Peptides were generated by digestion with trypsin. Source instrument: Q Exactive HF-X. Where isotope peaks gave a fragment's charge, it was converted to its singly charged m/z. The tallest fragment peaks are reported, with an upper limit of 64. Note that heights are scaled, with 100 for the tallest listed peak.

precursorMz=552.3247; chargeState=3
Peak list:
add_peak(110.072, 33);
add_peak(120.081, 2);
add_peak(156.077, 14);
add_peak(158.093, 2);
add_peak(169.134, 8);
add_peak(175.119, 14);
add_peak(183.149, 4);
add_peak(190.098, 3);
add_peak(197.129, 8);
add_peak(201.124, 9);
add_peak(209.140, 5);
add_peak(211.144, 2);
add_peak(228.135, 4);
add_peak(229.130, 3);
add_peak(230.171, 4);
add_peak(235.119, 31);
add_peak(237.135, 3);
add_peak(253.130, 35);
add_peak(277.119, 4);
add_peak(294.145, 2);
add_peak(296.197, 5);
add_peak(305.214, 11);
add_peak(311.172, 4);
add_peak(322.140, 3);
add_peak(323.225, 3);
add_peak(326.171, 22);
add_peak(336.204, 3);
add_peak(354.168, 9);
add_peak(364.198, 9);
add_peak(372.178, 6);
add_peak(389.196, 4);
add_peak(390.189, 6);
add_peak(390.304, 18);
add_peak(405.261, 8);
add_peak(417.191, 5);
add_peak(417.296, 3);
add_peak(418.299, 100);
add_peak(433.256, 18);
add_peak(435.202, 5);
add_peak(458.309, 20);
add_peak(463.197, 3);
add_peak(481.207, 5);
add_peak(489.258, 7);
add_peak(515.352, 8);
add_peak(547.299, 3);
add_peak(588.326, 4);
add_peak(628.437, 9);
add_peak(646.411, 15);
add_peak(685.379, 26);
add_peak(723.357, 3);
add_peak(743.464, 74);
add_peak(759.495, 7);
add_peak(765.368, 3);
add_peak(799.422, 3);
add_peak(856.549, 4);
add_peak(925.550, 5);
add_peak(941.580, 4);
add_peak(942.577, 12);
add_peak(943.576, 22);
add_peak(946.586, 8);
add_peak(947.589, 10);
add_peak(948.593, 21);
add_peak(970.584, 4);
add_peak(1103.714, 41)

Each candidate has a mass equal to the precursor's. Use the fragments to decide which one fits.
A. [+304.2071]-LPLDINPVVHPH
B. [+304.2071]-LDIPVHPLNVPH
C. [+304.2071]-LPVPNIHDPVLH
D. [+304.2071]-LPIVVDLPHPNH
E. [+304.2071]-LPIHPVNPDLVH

[+304.2071]-LPLDINPVVHPH, labeled A.

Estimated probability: 0.99
Assigned peaks: 156.077 is y1; 253.130 is y2; 390.189 is y3; 489.258 is y4; 588.326 is y5; 685.379 is y6; 799.422 is y7; 418.299 is b1; 515.352 is b2; 628.437 is b3; 743.464 is b4; 856.549 is b5; 970.584 is b6; 235.119 is y2-H2O; 372.178 is y3-H2O; 390.304 is a1; 169.134 is int. PV-CO; 183.149 is int. PL-CO; 197.129 is int. PV; 209.140 is int. VH-CO; 211.144 is int. PL; 228.135 is int. IN; 237.135 is int. VH; 296.197 is int. PVV; 311.172 is int. NPV; 326.171 is int. PLD; 336.204 is int. VVH; 433.256 is int. PVVH; 110.072 is immonium H; 305.214 is intact tag